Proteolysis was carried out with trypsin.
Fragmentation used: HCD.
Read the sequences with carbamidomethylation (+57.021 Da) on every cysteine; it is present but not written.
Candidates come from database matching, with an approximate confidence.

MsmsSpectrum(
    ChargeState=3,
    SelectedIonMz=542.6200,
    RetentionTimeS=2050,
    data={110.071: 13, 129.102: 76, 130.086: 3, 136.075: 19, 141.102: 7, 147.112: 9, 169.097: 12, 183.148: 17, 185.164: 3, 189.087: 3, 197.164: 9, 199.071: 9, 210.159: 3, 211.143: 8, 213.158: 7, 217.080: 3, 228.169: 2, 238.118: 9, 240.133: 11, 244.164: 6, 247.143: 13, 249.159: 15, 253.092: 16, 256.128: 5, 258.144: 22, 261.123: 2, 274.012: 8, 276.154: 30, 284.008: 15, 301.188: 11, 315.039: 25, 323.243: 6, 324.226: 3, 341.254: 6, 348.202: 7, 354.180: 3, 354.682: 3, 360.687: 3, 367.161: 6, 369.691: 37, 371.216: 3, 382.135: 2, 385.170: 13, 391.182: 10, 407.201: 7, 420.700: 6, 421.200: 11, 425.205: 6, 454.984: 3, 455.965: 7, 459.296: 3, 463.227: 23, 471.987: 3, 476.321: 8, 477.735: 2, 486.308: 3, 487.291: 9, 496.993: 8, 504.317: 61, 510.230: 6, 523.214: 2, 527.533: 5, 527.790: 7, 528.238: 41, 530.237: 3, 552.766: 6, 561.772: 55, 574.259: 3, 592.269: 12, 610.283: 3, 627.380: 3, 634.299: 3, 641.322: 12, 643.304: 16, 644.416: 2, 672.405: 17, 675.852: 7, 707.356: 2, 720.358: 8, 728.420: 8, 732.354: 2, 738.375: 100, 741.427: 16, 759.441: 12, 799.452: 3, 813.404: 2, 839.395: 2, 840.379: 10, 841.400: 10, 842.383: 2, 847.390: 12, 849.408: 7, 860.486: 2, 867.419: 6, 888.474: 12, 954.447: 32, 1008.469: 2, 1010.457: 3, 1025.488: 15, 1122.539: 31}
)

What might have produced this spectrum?
KVLYPASEPLHDEK [99%]

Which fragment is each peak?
[(110.07, "Imm-H"), (129.10, "y1-H2O"), (130.09, "y1-NH3"), (136.08, "Imm-Y"), (141.10, "internal-PA-CO"), (147.11, "y1"), (169.10, "internal-PA"), (185.16, "internal-VL-CO"), (189.09, "internal-SE-CO"), (199.07, "internal-SE-H2O"), (210.16, "b2-H2O"), (211.14, "b2-NH3"), (213.16, "internal-VL"), (217.08, "internal-SE"), (228.17, "b2"), (238.12, "internal-PAS-H2O"), (253.09, "internal-HD"), (256.13, "internal-PAS"), (258.14, "y2-H2O"), (261.12, "internal-YP"), (276.15, "y2"), (301.19, "b5++"), (323.24, "b3-H2O"), (324.23, "b3-NH3"), (341.25, "b3"), (348.20, "internal-PLH"), (360.69, "y6-H2O++"), (369.69, "y6++"), (371.22, "b7-H2O++"), (382.14, "internal-HDE"), (385.17, "internal-PASE"), (391.18, "y3"), (425.21, "y7-H2O++"), (463.23, "internal-PLHD"), (476.32, "a4"), (486.31, "b4-H2O"), (487.29, "b4-NH3"), (504.32, "b4"), (510.23, "y4-H2O"), (528.24, "y4"), (552.77, "y10-H2O++"), (561.77, "y10++"), (592.27, "internal-PLHDE"), (634.30, "y11-H2O++"), (641.32, "y5"), (643.30, "y11++"), (672.41, "b6"), (675.85, "b12++"), (720.36, "y6-H2O"), (738.38, "y6"), (741.43, "b7-H2O"), (759.44, "b7"), (849.41, "y7-H2O"), (860.49, "a8"), (867.42, "y7"), (888.47, "b8"), (954.45, "y8"), (1008.47, "y9-NH3"), (1025.49, "y9"), (1122.54, "y10")]

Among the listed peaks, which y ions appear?
y1, y2, y3, y4, y5, y6, y7, y8, y9, y10 and y11.

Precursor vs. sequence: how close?
The deviation from the calculated m/z of 542.6226 is -4.9 ppm.

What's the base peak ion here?
m/z 738.375 is due to y6, that is, the last 6 residues (PLHDEK), charge 1+.